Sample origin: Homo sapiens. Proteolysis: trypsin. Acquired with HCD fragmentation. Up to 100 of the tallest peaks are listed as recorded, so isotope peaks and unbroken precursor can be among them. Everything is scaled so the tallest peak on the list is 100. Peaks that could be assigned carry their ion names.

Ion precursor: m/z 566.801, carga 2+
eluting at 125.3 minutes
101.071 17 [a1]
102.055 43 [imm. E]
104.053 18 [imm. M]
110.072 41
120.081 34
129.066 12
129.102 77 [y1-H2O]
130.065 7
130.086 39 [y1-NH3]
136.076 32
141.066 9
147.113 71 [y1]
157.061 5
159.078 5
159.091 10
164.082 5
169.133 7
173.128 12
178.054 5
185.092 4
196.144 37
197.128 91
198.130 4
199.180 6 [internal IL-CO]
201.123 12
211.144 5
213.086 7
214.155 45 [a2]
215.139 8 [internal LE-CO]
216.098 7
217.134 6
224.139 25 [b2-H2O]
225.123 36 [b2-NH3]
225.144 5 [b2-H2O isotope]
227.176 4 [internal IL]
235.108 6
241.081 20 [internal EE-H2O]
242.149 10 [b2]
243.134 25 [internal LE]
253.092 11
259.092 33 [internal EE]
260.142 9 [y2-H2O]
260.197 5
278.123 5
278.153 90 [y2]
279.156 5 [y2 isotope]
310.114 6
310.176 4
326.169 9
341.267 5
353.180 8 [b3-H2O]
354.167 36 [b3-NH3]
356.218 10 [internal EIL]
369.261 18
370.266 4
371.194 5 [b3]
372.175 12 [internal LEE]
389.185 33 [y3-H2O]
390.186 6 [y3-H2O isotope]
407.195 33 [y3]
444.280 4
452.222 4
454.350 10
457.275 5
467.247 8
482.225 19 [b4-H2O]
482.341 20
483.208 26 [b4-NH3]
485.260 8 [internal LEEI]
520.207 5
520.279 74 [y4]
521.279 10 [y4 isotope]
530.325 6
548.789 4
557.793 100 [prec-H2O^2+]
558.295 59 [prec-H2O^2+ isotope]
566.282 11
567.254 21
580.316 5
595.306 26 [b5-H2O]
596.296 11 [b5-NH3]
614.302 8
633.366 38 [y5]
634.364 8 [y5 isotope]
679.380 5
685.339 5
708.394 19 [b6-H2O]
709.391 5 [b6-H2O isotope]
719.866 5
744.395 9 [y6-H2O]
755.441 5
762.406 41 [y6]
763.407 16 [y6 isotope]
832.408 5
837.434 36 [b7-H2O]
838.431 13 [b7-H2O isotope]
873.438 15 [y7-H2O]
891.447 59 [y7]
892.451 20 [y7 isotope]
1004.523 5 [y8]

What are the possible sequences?
QLEEILEMK
Conf.: very strong, 99%
Other contenders: none close

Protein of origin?
ERC protein 2 (ERC2, O15083), residues 847 to 855.